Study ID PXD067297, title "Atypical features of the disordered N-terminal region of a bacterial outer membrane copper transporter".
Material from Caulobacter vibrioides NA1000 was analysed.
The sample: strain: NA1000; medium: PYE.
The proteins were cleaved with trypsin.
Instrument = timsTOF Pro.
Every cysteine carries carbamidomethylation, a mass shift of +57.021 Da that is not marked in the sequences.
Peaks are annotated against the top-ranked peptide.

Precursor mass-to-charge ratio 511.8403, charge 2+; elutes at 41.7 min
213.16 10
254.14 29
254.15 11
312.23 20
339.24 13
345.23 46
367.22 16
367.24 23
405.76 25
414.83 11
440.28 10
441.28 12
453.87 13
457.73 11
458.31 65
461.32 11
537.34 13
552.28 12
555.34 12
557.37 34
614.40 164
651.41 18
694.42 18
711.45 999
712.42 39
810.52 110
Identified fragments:
mz,ion
345.23,y3
458.31,y4
557.37,y5
614.40,y6
711.45,y7
810.52,y8
405.76,y8(2+)
213.16,b2
312.23,b3
441.28,y4-NH3
694.42,y7-NH3
254.15,int. VPG
367.24,int. LVPG
537.34,int. PGVLAV
Candidate: VLVPGVLAVR (confidence 0.99)
Modified residues: none
Chemical formula: C48H87N13O11
Error: +1.2 ppm
Backbone bonds with an ion: 6 of 9
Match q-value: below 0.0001
Source protein: MmcQ/YjbR family DNA-binding protein (CCNA_03423, A0A0H3CBJ8)
Organism: Caulobacter vibrioides
Observed mass: 1021.666 Da